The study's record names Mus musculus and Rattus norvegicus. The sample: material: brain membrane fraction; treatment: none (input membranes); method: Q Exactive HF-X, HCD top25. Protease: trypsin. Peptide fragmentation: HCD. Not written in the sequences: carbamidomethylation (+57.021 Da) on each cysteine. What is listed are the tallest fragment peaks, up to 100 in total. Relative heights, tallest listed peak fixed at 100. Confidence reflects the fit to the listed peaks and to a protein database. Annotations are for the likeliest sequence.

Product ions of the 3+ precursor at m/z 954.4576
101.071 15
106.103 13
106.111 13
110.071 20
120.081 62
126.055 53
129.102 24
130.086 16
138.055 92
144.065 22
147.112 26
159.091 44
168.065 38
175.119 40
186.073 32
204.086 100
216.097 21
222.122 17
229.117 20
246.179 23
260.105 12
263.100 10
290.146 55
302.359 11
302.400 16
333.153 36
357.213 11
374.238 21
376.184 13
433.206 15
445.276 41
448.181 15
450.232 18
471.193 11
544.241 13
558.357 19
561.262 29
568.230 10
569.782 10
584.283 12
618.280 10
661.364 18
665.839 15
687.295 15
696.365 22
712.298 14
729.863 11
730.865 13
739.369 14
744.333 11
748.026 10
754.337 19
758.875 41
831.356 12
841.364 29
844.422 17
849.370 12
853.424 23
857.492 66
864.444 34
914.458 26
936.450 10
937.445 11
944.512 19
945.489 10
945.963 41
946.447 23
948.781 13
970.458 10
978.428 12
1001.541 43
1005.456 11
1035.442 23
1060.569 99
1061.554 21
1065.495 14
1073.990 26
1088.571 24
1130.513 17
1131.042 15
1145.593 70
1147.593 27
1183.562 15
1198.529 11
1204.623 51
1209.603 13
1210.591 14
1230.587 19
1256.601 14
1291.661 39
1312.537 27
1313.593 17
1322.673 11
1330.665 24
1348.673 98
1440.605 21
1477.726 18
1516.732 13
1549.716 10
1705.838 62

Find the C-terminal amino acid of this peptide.
Arginine (R)

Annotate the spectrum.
[(175.119, "y1 +R"), (290.146, "y2 +D"), (568.230, "y4 +YD"), (754.337, "y6 +SV"), (841.364, "y7 +S"), (978.428, "y8 +H"), (1035.442, "y9 +G"), (1198.529, "y10 +Y"), (1312.537, "y12 +GG"), (1440.605, "y13 +Q"), (1005.456, "y19(2+)"), (1073.990, "y20(2+) +H"), (1130.513, "y21(2+) +L"), (1230.587, "y23(2+) +SI"), (216.097, "b2 +NT"), (569.782, "b10(2+)"), (1209.603, "b11 +A"), (1322.673, "b12 +L"), (1147.593, "b22(2+)"), (712.298, "y13-NH3(2+)"), (946.447, "y18-NH3(2+)"), (1065.495, "y20-NH3(2+)"), (471.193, "b4-H2O"), (584.283, "b5-H2O"), (936.450, "b8-NH3"), (561.262, "b10-NH3(2+)"), (948.781, "precursor-NH3(3+)"), (101.071, "Q immonium"), (110.071, "H immonium"), (159.091, "W immonium"), (937.445, "b8-NH3 iso1"), (1210.591, "b11 iso1")]

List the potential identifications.
NTWSILHTQGALVQGGYGHSSVYDDR
P(correct): 99%

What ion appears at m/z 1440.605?
m/z 1440.605 corresponds to y13, i.e. the last 13 residues (QGGYGHSSVYDDR), charge 1+.